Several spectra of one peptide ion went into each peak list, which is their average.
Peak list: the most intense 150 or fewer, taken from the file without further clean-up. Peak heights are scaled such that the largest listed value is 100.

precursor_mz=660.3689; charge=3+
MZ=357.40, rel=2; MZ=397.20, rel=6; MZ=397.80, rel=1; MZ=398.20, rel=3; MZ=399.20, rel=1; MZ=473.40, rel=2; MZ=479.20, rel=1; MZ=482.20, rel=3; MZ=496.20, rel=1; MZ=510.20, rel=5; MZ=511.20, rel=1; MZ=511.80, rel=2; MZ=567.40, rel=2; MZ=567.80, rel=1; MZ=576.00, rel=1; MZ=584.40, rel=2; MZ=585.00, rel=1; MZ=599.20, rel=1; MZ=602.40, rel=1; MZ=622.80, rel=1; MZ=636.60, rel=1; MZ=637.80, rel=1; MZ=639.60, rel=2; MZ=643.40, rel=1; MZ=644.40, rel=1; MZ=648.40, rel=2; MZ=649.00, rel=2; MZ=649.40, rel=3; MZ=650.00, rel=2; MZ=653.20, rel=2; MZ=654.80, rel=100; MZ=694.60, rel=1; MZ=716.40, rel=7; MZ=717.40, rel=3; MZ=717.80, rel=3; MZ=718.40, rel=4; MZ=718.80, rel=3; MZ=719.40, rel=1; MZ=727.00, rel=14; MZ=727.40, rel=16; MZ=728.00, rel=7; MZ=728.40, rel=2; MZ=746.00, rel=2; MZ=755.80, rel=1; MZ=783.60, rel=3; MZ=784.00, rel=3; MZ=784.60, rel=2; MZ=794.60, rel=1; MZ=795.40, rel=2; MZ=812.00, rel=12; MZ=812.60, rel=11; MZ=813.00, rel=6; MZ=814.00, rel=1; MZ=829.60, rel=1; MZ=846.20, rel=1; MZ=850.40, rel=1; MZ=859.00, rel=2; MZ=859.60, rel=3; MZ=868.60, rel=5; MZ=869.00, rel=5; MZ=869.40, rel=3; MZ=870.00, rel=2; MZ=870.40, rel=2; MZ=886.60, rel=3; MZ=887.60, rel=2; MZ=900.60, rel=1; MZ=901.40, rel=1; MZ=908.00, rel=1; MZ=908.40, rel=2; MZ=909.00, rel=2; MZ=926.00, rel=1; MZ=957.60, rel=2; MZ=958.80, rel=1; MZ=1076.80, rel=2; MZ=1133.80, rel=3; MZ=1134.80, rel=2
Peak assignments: 357.40 = b3, 397.20 = b4-NH3, 473.40 = y4, 510.20 = b5-NH3, 511.20 = b5-NH3 iso1, 654.80 = prec-H2O+++, 716.40 = y6, 717.40 = y6 iso1, 727.40 = y13++, 783.60 = y14++, 812.00 = y15++, 886.60 = y8, 887.60 = y8 iso1, 957.60 = y9
Assignment: QDLGIERPIAGLNENIVK - confident, 99%
Mods: none
Formula: C86H147N25O28
Share of listed intensity explained: 53%
Bond coverage: 7 of 17
Stretches of unproven order: Q1-L3, E6-I9, G11-L12, N13-E14, N15-K18

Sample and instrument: The sample was obtained from Danio rerio. Fragmentation was done with CID. Fragment tolerance: 0.5 m/z.